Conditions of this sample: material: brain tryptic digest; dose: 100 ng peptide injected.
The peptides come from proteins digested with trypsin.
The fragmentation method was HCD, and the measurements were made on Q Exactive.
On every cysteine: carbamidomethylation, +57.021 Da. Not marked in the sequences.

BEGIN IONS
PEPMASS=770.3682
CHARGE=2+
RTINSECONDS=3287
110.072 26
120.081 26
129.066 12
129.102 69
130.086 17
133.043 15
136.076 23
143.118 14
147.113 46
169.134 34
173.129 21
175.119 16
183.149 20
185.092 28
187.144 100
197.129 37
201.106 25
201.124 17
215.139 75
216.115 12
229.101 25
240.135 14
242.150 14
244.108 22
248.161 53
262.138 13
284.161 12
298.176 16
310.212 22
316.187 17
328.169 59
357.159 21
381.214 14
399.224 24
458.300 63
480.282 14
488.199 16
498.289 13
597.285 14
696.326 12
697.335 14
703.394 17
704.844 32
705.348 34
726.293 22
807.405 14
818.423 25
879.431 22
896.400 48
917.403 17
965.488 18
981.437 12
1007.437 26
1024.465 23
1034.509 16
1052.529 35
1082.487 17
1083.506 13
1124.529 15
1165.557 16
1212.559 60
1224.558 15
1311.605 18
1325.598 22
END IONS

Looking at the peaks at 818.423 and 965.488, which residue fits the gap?
With a residue mass of 147.068, phenylalanine (F) matches the gap of 147.065.

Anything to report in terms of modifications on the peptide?
Yes, it is modified: deamidation on N7.

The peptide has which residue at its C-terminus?
The residue is lysine (K).

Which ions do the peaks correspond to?
147.113 is y1, 248.161 is y2, 458.300 is y4, 703.394 is y7, 818.423 is y8, 965.488 is y9, 1052.529 is y10, 1212.559 is y11, 704.844 is y13^2, 229.101 is b2, 328.169 is b3, 488.199 is b4, 129.102 is y1-18, 130.086 is y1-17, 1034.509 is y10-18, 696.326 is y13-17^2, 201.106 is a2, 357.159 is internal-PVC, 399.224 is internal-STPI, 120.081 is F immonium, 133.043 is C(cam) immonium, 705.348 is y13^2 13C

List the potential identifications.
MPVCSFN[Deamidated]GSTPITK
Assignment confidence: very strong
Competing matches: none in contention

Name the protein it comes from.
Reticulon-3 (Rtn3, Q9ES97), residues 373 to 386.

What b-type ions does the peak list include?
b2, b3 and b4.